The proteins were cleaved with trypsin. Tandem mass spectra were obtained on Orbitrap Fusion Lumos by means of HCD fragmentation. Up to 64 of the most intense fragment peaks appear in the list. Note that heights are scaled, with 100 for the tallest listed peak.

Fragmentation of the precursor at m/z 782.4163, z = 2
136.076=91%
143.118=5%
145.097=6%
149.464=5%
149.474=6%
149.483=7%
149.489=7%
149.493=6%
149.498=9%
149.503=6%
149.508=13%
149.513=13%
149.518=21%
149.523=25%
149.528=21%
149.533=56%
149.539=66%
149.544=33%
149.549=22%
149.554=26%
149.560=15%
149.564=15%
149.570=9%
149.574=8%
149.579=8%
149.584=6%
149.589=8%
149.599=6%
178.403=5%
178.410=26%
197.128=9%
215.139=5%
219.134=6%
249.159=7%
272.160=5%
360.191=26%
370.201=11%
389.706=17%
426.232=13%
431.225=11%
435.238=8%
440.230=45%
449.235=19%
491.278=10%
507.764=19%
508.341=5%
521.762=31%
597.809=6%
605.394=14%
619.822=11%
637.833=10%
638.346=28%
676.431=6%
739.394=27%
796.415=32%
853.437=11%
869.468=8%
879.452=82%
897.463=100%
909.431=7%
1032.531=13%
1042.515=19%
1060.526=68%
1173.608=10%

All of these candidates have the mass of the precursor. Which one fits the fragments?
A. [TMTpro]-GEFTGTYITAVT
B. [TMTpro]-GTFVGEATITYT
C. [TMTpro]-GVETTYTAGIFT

A; [TMTpro]-GEFTGTYITAVT. Matching b and y ions: 8 for A, 0 for B and 0 for C.

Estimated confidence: almost certain, 99%
Peaks accounted for: y(2) = 219.134; b(2) = 491.278; b(3) = 638.346; b(4) = 739.394; b(5) = 796.415; b(6) = 897.463; b(7) = 1060.526; b(8) = 1173.608; y(3)-H2O = 272.160; b(6)-H2O = 879.452; b(7)-H2O = 1042.515; a(6) = 869.468; a(7) = 1032.531; YITA internal = 449.235; immonium Y = 136.076